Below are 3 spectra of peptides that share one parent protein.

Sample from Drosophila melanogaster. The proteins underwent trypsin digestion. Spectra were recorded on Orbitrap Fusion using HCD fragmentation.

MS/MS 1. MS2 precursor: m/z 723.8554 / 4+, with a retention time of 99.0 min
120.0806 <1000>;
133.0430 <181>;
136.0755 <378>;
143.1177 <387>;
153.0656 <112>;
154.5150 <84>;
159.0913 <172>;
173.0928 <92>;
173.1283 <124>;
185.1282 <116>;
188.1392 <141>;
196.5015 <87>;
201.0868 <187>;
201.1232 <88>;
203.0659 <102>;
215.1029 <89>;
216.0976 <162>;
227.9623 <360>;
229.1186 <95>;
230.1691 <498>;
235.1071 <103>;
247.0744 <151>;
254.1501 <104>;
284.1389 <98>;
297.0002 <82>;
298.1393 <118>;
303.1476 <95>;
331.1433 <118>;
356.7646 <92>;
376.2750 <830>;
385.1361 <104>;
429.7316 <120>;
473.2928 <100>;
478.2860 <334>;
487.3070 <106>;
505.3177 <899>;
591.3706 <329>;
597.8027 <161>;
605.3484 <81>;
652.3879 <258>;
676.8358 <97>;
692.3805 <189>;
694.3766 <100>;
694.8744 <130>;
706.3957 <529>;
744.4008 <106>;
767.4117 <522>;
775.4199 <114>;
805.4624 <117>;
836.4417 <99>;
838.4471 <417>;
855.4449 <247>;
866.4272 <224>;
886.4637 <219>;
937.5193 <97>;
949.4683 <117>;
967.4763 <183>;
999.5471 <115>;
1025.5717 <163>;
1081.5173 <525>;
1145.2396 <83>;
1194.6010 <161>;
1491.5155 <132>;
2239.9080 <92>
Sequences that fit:
1. (tmt)-FTIDC(cam)TNIAEDSIMDVADFEK(tmt) (confident)
Assigned peaks:
120.0806 <1000> "immonium F";
133.0430 <181> "immonium C(cam)";
136.0755 <378> "?";
143.1177 <387> "?";
153.0656 <112> "?";
154.5150 <84> "?";
159.0913 <172> "?";
173.0928 <92> "int. AE-28";
173.1283 <124> "int. SI-28";
185.1282 <116> "int. IA";
188.1392 <141> "?";
196.5015 <87> "?";
201.0868 <187> "int. AE";
201.1232 <88> "int. SI";
203.0659 <102> "int. DS";
215.1029 <89> "int. DV";
216.0976 <162> "int. TN";
227.9623 <360> "?";
229.1186 <95> "int. ID";
230.1691 <498> "whole tag";
235.1071 <103> "?";
247.0744 <151> "int. MD";
254.1501 <104> "?";
284.1389 <98> "?";
297.0002 <82> "?";
298.1393 <118> "?";
303.1476 <95> "?";
331.1433 <118> "?";
356.7646 <92> "?";
376.2750 <830> "y1";
385.1361 <104> "?";
429.7316 <120> "?";
473.2928 <100> "?";
478.2860 <334> "b2";
487.3070 <106> "y2-18";
505.3177 <899> "y2";
591.3706 <329> "b3";
597.8027 <161> "?";
605.3484 <81> "?";
652.3879 <258> "y3";
676.8358 <97> "?";
692.3805 <189> "?";
694.3766 <100> "?";
694.8744 <130> "?";
706.3957 <529> "b4";
744.4008 <106> "?";
767.4117 <522> "y4";
775.4199 <114> "?";
805.4624 <117> "?";
836.4417 <99> "?";
838.4471 <417> "y5";
855.4449 <247> "?";
866.4272 <224> "b5";
886.4637 <219> "?";
937.5193 <97> "y6";
949.4683 <117> "b6-18";
967.4763 <183> "b6";
999.5471 <115> "?";
1025.5717 <163> "?";
1081.5173 <525> "b7";
1145.2396 <83> "?";
1194.6010 <161> "b8";
1491.5155 <132> "?";
2239.9080 <92> "?"

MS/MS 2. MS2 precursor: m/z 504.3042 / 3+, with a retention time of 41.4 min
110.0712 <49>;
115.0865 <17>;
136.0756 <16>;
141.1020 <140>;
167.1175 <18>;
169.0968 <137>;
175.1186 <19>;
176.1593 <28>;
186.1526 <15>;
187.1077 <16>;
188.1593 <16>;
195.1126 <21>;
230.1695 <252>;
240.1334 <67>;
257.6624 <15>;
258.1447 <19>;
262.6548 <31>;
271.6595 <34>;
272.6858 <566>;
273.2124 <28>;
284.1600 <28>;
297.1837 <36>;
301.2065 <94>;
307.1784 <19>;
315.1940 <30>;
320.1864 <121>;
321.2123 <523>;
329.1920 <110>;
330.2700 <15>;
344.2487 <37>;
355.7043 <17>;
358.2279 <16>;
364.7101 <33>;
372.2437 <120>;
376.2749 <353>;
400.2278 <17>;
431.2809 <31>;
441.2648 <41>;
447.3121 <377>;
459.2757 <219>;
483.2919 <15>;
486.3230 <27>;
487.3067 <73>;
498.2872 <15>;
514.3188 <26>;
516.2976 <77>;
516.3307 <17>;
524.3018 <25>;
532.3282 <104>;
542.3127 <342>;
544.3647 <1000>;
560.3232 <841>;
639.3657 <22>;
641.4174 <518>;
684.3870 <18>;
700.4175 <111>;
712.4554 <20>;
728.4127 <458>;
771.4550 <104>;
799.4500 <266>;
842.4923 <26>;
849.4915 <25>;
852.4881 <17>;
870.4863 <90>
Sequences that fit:
1. (tmt)-AASTPAAAPPAK(tmt) (confident)
Assigned peaks:
110.0712 <49> "?";
115.0865 <17> "?";
136.0756 <16> "?";
141.1020 <140> "int. PA-28";
167.1175 <18> "int. PP-28";
169.0968 <137> "int. PA";
175.1186 <19> "?";
176.1593 <28> "?";
186.1526 <15> "?";
187.1077 <16> "?";
188.1593 <16> "?";
195.1126 <21> "int. PP";
230.1695 <252> "whole tag";
240.1334 <67> "int. PAA";
257.6624 <15> "?";
258.1447 <19> "?";
262.6548 <31> "?";
271.6595 <34> "?";
272.6858 <566> "y3^2";
273.2124 <28> "a1";
284.1600 <28> "?";
297.1837 <36> "?";
301.2065 <94> "b1";
307.1784 <19> "?";
315.1940 <30> "?";
320.1864 <121> "?";
321.2123 <523> "y4^2";
329.1920 <110> "?";
330.2700 <15> "?";
344.2487 <37> "a2";
355.7043 <17> "?";
358.2279 <16> "?";
364.7101 <33> "?";
372.2437 <120> "b2";
376.2749 <353> "y1";
400.2278 <17> "?";
431.2809 <31> "a3";
441.2648 <41> "b3-18";
447.3121 <377> "y2";
459.2757 <219> "b3";
483.2919 <15> "?";
486.3230 <27> "?";
487.3067 <73> "?";
498.2872 <15> "?";
514.3188 <26> "?";
516.2976 <77> "?";
516.3307 <17> "?";
524.3018 <25> "?";
532.3282 <104> "a4";
542.3127 <342> "b4-18";
544.3647 <1000> "y3";
560.3232 <841> "b4";
639.3657 <22> "b5-18";
641.4174 <518> "y4";
684.3870 <18> "?";
700.4175 <111> "a6";
712.4554 <20> "y5";
728.4127 <458> "b6";
771.4550 <104> "a7";
799.4500 <266> "b7";
842.4923 <26> "a8";
849.4915 <25> "?";
852.4881 <17> "?";
870.4863 <90> "b8"

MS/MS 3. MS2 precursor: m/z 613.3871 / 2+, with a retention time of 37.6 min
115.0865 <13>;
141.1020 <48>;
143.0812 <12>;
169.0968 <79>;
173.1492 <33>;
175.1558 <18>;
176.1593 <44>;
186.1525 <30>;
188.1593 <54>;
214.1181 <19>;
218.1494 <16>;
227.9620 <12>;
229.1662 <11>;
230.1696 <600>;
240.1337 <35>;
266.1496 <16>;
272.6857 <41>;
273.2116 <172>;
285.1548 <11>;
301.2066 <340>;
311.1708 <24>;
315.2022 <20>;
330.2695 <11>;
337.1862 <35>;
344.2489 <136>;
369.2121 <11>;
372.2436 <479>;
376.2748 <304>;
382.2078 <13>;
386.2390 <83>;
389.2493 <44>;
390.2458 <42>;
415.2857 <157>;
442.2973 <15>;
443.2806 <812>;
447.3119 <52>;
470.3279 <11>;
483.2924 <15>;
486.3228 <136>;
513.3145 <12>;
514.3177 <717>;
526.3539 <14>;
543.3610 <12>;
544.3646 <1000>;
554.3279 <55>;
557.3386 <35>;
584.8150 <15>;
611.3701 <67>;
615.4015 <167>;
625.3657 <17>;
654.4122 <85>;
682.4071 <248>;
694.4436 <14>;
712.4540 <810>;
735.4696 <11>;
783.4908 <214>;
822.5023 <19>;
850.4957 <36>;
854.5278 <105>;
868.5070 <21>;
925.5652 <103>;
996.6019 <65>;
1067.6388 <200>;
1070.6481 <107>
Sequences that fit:
1. (tmt)-AAAAPAPAK(tmt) (confident)
Assigned peaks:
115.0865 <13> "int. AA-28";
141.1020 <48> "int. AP-28";
143.0812 <12> "int. AA";
169.0968 <79> "int. AP";
173.1492 <33> "?";
175.1558 <18> "?";
176.1593 <44> "?";
186.1525 <30> "?";
188.1593 <54> "?";
214.1181 <19> "int. AAA";
218.1494 <16> "?";
227.9620 <12> "?";
229.1662 <11> "?";
230.1696 <600> "whole tag";
240.1337 <35> "int. AAP";
266.1496 <16> "int. PAP";
272.6857 <41> "?";
273.2116 <172> "a1";
285.1548 <11> "?";
301.2066 <340> "b1";
311.1708 <24> "int. AAAP";
315.2022 <20> "?";
330.2695 <11> "?";
337.1862 <35> "int. APAP";
344.2489 <136> "a2";
369.2121 <11> "?";
372.2436 <479> "b2";
376.2748 <304> "y1";
382.2078 <13> "?";
386.2390 <83> "?";
389.2493 <44> "?";
390.2458 <42> "?";
415.2857 <157> "a3";
442.2973 <15> "?";
443.2806 <812> "b3";
447.3119 <52> "y2";
470.3279 <11> "?";
483.2924 <15> "?";
486.3228 <136> "a4";
513.3145 <12> "?";
514.3177 <717> "b4";
526.3539 <14> "y3-18";
543.3610 <12> "?";
544.3646 <1000> "y3";
554.3279 <55> "?";
557.3386 <35> "?";
584.8150 <15> "?";
611.3701 <67> "b5";
615.4015 <167> "y4";
625.3657 <17> "?";
654.4122 <85> "a6";
682.4071 <248> "b6";
694.4436 <14> "?";
712.4540 <810> "y5";
735.4696 <11> "?";
783.4908 <214> "y6";
822.5023 <19> "a8";
850.4957 <36> "b8";
854.5278 <105> "y7";
868.5070 <21> "?";
925.5652 <103> "y8";
996.6019 <65> "?";
1067.6388 <200> "?";
1070.6481 <107> "?"

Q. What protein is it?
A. Large ribosomal subunit protein eL22 (RpL22, P50887).

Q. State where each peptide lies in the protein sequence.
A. AAAAPAPAK (105-113), AASTPAAAPPAK (120-131), FTIDCTNIAEDSIMDVADFEK (193-213).

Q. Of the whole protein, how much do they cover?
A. Coverage = 42/299 residues = 14%.